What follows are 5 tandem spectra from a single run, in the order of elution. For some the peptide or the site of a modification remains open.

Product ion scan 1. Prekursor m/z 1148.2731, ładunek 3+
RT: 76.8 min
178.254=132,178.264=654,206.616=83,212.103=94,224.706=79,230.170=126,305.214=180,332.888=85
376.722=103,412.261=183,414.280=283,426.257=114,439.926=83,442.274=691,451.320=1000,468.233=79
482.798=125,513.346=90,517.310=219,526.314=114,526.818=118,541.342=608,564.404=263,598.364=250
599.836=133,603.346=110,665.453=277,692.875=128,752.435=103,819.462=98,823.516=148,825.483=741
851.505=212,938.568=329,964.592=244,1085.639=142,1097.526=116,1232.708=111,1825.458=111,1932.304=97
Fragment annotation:
451.320  y1 +K[+304.2071]
564.404  y2 +I
665.453  y3 +T
825.483  y4 +C[+57.0215]
938.568  y5 +I
1085.639  y6 +F
1232.708  y7 +F
442.274  b1 +[+304.2071]-H
541.342  b2 +V
598.364  b3 +G
752.435  b5 +PG
376.722  b5(2+)
851.505  b6 +V
426.257  b6(2+)
964.592  b7 +L
482.798  b7(2+)
526.314  b8(2+) +S
599.836  b9(2+) +M[+15.9949]
517.310  b8-H2O(2+)
414.280  a1
513.346  a2
823.516  a6
212.103  int PN
305.214  cleaved tag
526.818  b8(2+) iso1
Best candidate: [+304.2071]-HVGPGVLSM[+15.9949]ANAGPNTNGSQFFIC[+57.0215]TIK[+304.2071] via the M+1 peak [favoured]; else [+304.2071]-HVGPGVLSM[+15.9949]AN[+0.9840]AGPNTNGSQFFIC[+57.0215]TIK[+304.2071] [outside chance]; else [+304.2071]-HVGPGVLSM[+15.9949]ANAGPNTN[+0.9840]GSQFFIC[+57.0215]TIK[+304.2071] [outside chance]
The extra dalton could be deamidation or an isotope peak.
Taxon: Mus musculus

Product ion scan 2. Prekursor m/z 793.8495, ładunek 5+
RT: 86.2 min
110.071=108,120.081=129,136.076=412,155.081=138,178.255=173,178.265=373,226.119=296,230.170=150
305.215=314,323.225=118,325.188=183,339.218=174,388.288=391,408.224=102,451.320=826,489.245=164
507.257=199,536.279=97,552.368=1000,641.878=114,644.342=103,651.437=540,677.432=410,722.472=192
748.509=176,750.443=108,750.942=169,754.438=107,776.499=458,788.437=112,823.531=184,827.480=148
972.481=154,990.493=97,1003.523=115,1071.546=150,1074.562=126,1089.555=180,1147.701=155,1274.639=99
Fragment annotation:
451.320  y1 +K[+304.2071]
552.368  y2 +T
651.437  y3 +V
722.472  y4 +A
1147.701  y8
750.443  y12(2+)
827.480  y14(2+) +PG
644.342  b7
990.493  b11
1089.555  b12 +V
972.481  b11-H2O
1071.546  b12-H2O
155.081  int GP
226.119  int PQ
325.188  int PQV
507.257  int PGPPGT
677.432  int PFK[+304.2071]
776.499  int PFK[+304.2071]V
120.081  immonium F
136.076  immonium Y
305.215  cleaved tag
750.942  y12(2+) iso1
Best candidate: YGVGPGITSASVVANYPFK[+304.2071]VPGPPGTPQVTAVTK[+304.2071] [probable]
Modified residues: a TMTpro tag on K19 and a TMTpro tag on K34
Molecular formula: C171[13C]14H292N40[15N]4O51
Share of listed intensity explained: 69%
Taxon: Mus musculus

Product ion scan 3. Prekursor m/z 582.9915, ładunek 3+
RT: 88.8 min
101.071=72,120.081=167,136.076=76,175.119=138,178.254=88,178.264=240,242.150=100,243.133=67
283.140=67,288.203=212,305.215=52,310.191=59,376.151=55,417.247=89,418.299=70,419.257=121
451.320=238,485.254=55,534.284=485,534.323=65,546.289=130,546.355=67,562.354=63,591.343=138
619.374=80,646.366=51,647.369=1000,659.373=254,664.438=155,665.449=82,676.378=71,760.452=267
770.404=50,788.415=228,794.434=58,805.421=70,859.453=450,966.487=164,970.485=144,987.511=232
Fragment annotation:
175.119  y1 +R
288.203  y2 +L
417.247  y3 +E
546.289  y4 +E
659.373  y5 +L
788.415  y6 +E
859.453  y7 +A
987.511  y8 +Q
419.257  b1 +[+304.2071]-N
534.284  b2 +N[+0.9840]
647.369  b3 +L
760.452  b4 +L
770.404  y6-H2O
970.485  y8-NH3
485.254  y8-H2O(2+)
619.374  a3
242.150  int LQ
243.133  int EL
101.071  immonium Q
305.215  cleaved tag
Best candidate: [+304.2071]-NN[+0.9840]LLQAELEELR [secure]
Modified residues: a TMTpro tag on the N-terminus and deamidation on N2
Molecular formula: C69[13C]7H128N18[15N]2O26
Share of listed intensity explained: 67%

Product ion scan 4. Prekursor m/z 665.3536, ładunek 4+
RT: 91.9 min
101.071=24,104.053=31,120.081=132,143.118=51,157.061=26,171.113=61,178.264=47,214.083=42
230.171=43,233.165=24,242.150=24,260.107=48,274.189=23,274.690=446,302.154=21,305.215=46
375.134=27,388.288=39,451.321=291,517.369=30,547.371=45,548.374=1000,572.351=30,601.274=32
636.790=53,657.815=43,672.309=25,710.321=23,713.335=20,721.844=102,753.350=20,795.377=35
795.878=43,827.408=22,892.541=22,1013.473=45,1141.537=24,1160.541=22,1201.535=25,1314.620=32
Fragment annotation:
451.321  y1 +K[+304.2071]
548.374  y2 +P
274.690  y2(2+)
892.541  y6
171.113  b2 +VA
302.154  b3 +M
1201.535  b12-CH4SO
1314.620  b13-CH4SO
143.118  a2
242.150  int LQ
260.107  int MQ
375.134  int MQD
101.071  immonium Q
104.053  immonium M
120.081  immonium F
305.215  cleaved tag
Best candidate: VAMQDATAQM[+15.9949]AMLQFISSGLPK[+304.2071] [outside chance]; else VAMQDATAQMAM[+15.9949]LQFISSGLPK[+304.2071] [outside chance]
The peaks do not settle the modification site.

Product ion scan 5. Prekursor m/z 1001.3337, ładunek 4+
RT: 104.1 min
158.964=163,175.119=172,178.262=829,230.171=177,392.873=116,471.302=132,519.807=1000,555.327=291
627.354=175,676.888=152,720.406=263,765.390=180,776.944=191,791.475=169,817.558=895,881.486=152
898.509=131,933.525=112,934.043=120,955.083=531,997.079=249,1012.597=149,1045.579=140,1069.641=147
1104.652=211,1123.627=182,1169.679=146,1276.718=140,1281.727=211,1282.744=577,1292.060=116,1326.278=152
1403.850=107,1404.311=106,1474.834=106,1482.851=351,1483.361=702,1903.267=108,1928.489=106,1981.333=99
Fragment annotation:
175.119  y1 +R
817.558  y4 +K[+304.2071]PL
791.475  y11(2+)
955.083  y14(2+) +TIL
1012.597  y15(2+) +D
1104.652  y17(2+) +AL
1482.851  y25(2+)
519.807  b4(2+)
555.327  b5(2+) +A
627.354  b7(2+) +SG
676.888  b8(2+) +V
720.406  b9(2+) +S
776.944  b10(2+) +L
933.525  b13(2+) +LEA
997.079  precursor-NH3(4+)
1483.361  y25(2+) iso1
Best candidate: [+304.2071]-K[+304.2071]EGN[+0.9840]ASGVSLLEALDTILPPTRPTDK[+304.2071]PLR [secure]
Modified residues: a TMTpro tag on the N-terminus, a TMTpro tag on K1, deamidation on N4 and a TMTpro tag on K26
Molecular formula: C159[13C]21H304N40[15N]6O54
Share of listed intensity explained: 56%
Taxon: Mus musculus

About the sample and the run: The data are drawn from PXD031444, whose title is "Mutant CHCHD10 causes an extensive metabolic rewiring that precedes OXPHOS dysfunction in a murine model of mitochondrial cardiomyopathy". Organism of origin: Mus musculus. The sample: material: heart. Digestion enzyme: trypsin. Setup: Orbitrap Fusion Lumos, HCD.